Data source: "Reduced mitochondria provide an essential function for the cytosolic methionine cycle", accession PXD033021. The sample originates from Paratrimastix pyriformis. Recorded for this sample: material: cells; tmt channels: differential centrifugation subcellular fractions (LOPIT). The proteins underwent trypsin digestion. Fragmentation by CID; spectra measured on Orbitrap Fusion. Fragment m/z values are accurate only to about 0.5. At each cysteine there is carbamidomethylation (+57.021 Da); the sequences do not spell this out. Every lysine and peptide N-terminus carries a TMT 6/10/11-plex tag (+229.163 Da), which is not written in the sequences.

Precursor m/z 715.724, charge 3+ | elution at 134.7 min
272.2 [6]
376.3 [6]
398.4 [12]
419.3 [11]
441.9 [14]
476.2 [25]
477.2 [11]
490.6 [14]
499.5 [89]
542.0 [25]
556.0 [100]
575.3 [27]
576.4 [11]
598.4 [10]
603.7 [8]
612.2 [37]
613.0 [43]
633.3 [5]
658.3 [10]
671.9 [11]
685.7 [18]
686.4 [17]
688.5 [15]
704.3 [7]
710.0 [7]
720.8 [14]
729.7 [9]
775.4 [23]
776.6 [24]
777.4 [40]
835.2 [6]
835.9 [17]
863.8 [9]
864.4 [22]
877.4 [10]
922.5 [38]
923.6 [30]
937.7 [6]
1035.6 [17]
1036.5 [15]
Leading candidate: EVAEHSDIIFSIVGFPR, confident, 99%
Mods: only the fixed ones; Calculated mass: 2144.1469 Da; Intensity explained: 65%; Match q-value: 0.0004; Protein's organism: Paratrimastix pyriformis; Residues whose order the peaks leave open: E1-E4, P16-R17
Assigned peaks: 272.2 (y2), 398.4 (b5^2), 419.3 (y3), 441.9 (b6^2), 476.2 (y4), 499.5 (b7^2), 556.0 (b8^2), 575.3 (y5), 576.4 (y5 iso1), 612.2 (b9^2), 658.3 (b4), 685.7 (b10^2), 688.5 (y6), 710.0 (precursor-H2O^3), 729.7 (b11^2), 775.4 (y7), 777.4 (b5-H2O or b12-H2O^2), 864.4 (b6-H2O or b14^2), 922.5 (y8), 937.7 (b15^2), 1035.6 (y9)